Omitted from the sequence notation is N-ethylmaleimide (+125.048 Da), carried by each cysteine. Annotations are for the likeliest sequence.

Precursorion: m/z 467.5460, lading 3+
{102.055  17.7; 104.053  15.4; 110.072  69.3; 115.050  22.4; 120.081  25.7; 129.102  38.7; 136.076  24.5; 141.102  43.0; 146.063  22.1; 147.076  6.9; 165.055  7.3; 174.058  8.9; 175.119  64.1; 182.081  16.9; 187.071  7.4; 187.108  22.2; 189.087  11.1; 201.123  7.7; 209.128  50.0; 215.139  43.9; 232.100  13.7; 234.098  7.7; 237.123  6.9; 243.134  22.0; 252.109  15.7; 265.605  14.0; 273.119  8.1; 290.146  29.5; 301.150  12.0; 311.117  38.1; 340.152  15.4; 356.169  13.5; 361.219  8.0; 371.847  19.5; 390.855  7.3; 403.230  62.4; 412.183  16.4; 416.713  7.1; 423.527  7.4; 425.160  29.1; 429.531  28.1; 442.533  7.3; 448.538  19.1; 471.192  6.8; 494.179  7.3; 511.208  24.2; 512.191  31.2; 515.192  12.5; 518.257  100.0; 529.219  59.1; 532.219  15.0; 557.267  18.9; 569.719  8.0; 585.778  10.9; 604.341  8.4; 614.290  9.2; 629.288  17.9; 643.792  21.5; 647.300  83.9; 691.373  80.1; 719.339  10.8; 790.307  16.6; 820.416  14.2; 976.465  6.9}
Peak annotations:
- 102.055: E immonium
- 104.053: M immonium
- 110.072: H immonium
- 146.063: a1
- 174.058: b1
- 175.119: y1
- 252.109: internal HN
- 273.119: y2-17
- 290.146: y2
- 311.117: b2
- 403.230: y3
- 425.160: b3
- 494.179: b4-18
- 512.191: b4
- 518.257: y4
- 614.290: y9^2+
- 629.288: y5-18
- 647.300: y5
- 976.465: y7
Peptide candidates:
1. (+42.01)-MHNSK(+114.04)EDLDR	confident, 99%
Share of listed intensity explained: 43%
Bonds covered: 9 of 9
Protein: Uncharacterized protein (CELE_W02D7.11, Q8MQH0)
Protein positions: 1-10

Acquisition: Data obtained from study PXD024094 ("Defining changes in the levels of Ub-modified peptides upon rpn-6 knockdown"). Sample organism: Caenorhabditis elegans. Sample conditions: material: whole worms; genotype: wild type; time: day 5 of adulthood; extract: diGly (K-ε-GG) peptide enrichment; treatment: vector RNAi (control). The protease used was trypsin. Acquisition: HCD on Q Exactive HF.